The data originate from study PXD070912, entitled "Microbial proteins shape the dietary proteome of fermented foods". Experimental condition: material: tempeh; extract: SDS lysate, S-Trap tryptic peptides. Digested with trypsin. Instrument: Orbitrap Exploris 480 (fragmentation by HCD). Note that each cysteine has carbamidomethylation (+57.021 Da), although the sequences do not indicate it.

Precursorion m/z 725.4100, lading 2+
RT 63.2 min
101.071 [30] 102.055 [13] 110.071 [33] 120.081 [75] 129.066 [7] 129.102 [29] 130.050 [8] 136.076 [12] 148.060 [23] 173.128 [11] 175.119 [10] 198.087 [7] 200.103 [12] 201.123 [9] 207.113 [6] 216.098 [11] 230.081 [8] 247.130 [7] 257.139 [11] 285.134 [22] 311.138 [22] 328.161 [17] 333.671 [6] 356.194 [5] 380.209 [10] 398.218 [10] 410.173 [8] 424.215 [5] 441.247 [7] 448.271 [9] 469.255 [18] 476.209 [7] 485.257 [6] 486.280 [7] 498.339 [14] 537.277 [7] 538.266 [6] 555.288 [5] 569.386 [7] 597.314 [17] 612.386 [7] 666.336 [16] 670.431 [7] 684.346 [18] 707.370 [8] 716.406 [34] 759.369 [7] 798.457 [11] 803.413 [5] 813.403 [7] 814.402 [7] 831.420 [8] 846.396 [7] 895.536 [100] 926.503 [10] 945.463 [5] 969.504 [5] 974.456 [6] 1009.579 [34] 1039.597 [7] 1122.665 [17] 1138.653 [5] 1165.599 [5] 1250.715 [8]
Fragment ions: 895.54 y8, 716.41 prec-18^2, 1009.58 y9, 101.07 a1, 311.14 b3-17, 1122.67 y10, 328.16 b3, 498.34 y4, 200.10 b2, 175.12 y1, 448.27 y8^2, 1250.72 y11, 670.43 y6, 537.28 b5-18, 441.25 b4, 538.27 b5-17, 555.29 b5, 424.22 b4-17, 356.19 int(QLN)
Putative peptide: QAQLNPQTAPLLR
Est. probability: 99%
Modified residues: none; Chemical formula: C63H108N20O19; Theoretical neutral mass: 1448.8100 Da; Cleavages seen: 7 of 12; Measured neutral mass: 1448.805 Da; Order not shown by the fragments: Q1-A2, P6-Q7, T8-A9, P10-L12